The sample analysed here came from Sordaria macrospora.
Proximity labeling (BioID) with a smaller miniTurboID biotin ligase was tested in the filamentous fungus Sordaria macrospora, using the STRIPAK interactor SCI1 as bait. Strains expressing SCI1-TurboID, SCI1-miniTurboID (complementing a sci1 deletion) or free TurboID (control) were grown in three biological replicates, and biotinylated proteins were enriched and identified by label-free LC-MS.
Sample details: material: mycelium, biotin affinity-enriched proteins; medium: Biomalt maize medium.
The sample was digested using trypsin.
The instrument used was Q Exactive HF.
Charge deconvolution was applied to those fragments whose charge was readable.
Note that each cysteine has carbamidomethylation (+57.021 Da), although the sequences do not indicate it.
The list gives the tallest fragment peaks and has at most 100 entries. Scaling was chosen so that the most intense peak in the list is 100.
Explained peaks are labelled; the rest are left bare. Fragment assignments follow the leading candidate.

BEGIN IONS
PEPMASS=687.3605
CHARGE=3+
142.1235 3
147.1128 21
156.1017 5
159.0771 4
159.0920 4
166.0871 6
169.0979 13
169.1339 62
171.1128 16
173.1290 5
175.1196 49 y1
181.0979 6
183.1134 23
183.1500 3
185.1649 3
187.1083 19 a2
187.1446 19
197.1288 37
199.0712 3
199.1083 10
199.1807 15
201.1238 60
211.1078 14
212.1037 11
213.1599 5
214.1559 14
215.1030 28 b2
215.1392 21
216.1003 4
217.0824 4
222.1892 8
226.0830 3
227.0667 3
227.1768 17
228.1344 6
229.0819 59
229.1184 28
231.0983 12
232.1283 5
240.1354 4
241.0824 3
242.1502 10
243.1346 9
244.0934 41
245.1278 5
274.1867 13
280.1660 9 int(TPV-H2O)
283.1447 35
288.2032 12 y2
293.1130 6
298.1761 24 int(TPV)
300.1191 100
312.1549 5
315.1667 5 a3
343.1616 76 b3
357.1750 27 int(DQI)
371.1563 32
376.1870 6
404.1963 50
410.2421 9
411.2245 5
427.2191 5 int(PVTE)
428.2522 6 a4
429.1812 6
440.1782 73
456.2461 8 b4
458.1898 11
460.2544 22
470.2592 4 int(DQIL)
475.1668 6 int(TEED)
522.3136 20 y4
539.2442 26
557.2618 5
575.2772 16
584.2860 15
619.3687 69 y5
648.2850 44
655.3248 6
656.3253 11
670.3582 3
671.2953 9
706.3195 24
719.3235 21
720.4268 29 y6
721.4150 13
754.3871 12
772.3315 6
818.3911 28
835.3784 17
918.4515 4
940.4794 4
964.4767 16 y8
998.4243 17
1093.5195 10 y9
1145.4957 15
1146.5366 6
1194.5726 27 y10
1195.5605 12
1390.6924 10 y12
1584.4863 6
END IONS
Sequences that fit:
  VDQILTPVTEEDTPPHLR 99%
Mods: none | Intensity explained: 26% | Bonds covered: 12 of 17 | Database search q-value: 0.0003 | Taxon: Sordaria macrospora | Precursor neutral mass: 2059.060 Da | Residues the ladder does not order: V1-D2, L5-T6, P7-V8, E11-D12, P15-H16